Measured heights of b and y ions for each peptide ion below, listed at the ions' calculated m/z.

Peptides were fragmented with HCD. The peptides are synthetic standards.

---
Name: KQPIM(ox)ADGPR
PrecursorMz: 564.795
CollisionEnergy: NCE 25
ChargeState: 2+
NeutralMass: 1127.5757
mz: [175.119, 257.161, 272.172, 329.193, 388.192, 436.718, 444.220, 500.748, 515.257, 662.293, 775.377, 800.397, 872.429, 1000.488]
i: [0.009, 0.171, 0.010, 0.260, 0.021, 0.159, 0.020, 0.191, 0.027, 0.037, 0.019, 0.155, 1.000, 0.078]
ann: ["y1", "b2", "y2", "y3", "y7++", "y8++", "y4", "y9++", "y5", "y6", "y7", "b7", "y8", "y9"]

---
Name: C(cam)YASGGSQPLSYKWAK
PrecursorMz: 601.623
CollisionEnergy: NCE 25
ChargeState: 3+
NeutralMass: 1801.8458
mz: [147.113, 218.150, 324.101, 395.138, 404.229, 482.170, 496.782, 532.324, 604.327, 632.838, 661.349, 683.245, 695.388, 704.865, 740.383, 782.420, 811.304, 821.915, 895.504, 992.556]
i: [0.029, 0.012, 0.238, 0.196, 0.030, 0.030, 0.196, 0.012, 0.025, 0.051, 0.245, 0.021, 0.035, 0.504, 1.000, 0.111, 0.065, 0.084, 0.031, 0.308]
ann: ["y1", "y2", "b2", "b3", "y3", "b4", "y8++", "y4", "y10++", "y11++", "y12++", "b7", "y5", "y13++", "y14++", "y6", "b8", "y15++", "y7", "y8"]

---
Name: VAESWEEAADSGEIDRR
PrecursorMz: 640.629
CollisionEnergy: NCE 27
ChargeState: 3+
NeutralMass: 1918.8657
mz: [166.114, 171.113, 175.119, 300.155, 331.220, 416.717, 545.268, 609.789, 674.310, 767.350, 810.866, 832.427, 875.387, 910.906]
i: [0.034, 0.372, 0.031, 0.116, 0.073, 0.107, 0.161, 0.258, 0.483, 0.400, 0.822, 0.085, 1.000, 0.481]
ann: ["y2++", "b2", "y1", "b3", "y2", "y7++", "y10++", "y11++", "y12++", "y13++", "y14++", "y7", "y15++", "y16++"]